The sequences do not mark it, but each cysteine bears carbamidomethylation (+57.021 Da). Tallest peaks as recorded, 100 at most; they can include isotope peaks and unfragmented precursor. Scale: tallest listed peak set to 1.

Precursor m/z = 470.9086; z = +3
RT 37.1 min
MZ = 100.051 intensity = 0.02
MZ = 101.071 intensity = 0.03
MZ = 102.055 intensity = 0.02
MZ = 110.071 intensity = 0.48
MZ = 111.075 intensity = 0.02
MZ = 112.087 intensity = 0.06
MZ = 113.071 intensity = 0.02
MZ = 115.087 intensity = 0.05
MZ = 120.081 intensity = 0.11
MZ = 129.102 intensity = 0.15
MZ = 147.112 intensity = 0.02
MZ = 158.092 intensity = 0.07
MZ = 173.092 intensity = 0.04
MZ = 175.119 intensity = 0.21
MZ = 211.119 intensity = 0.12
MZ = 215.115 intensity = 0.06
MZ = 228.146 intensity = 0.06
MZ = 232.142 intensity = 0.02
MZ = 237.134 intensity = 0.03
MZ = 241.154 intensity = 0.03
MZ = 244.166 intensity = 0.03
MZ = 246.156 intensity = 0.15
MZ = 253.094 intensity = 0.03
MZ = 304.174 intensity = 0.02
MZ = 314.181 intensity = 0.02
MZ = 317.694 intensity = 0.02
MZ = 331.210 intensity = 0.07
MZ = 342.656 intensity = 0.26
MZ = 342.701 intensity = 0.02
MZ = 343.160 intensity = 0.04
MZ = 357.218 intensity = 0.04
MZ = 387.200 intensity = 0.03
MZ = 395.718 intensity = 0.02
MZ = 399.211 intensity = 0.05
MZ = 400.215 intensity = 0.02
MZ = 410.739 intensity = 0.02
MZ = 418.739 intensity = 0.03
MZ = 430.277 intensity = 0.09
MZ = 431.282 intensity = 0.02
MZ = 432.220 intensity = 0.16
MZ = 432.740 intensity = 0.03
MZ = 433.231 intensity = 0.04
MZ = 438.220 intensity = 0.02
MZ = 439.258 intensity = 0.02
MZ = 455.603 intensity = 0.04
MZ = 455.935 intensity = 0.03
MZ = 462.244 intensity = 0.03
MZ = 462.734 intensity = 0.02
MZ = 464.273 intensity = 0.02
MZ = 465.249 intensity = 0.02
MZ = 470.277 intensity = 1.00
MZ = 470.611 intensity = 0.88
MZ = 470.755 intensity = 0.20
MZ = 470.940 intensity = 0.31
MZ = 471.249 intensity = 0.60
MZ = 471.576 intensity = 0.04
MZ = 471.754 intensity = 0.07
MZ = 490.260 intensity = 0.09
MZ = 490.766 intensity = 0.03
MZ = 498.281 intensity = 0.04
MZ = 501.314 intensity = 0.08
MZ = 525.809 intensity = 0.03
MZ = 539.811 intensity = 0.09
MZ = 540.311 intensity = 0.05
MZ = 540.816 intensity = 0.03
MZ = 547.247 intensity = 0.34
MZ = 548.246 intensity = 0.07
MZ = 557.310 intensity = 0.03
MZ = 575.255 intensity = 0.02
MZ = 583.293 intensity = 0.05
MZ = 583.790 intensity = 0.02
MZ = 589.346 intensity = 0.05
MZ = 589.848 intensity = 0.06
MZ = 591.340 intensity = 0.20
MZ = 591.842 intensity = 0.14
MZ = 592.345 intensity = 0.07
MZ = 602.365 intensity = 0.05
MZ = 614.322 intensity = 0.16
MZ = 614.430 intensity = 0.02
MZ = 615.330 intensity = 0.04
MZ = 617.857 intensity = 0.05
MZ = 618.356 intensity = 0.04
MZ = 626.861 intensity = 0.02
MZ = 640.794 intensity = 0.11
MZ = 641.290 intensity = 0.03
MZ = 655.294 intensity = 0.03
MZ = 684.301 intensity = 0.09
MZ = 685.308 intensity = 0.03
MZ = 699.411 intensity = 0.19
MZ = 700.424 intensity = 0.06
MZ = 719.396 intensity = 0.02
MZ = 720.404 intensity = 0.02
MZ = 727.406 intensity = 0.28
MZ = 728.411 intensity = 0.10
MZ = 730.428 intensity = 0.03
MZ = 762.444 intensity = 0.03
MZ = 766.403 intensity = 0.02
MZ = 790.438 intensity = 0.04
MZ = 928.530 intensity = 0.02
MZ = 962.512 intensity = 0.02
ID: RTELGGLHN[+0.9840]GEAR (0.99)
Modifications: deamidation on N9
Molecular formula: C57H95N21O21
Precursor mass error: +2.0 ppm
Order not shown by the fragments: R1-E3, L4-G5, G10-E11
Fragment ions: 102.055 is immonium E | 110.071 is immonium H | 111.075 is immonium H isotope | 112.087 is immonium R-NH3 | 158.092 is y1-NH3 | 175.119 is y1 | 228.146 is y2-H2O | 246.156 is y2 | 253.094 is int HN[+0.9840] | 342.656 is y6++ | 343.160 is y6++ isotope | 387.200 is b3 | 432.220 is y4 | 432.740 is b8++ | 490.260 is b9++ | 490.766 is b9++ isotope | 547.247 is y5 | 548.246 is y5 isotope | 557.310 is b5 | 583.293 is b11++ | 583.790 is b11++ isotope | 614.322 is b6 | 615.330 is b6 isotope | 684.301 is y6 | 685.308 is y6 isotope | 699.411 is a7 | 727.406 is b7 | 728.411 is b7 isotope

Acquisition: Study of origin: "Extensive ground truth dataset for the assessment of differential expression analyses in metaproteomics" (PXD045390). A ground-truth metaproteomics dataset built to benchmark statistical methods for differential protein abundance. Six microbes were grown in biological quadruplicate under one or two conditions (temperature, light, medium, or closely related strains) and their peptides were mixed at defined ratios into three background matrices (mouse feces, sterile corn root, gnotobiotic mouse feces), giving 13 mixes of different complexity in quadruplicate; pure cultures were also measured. The protease here was trypsin. Which instrument and fragmentation? Orbitrap Exploris 480 and HCD.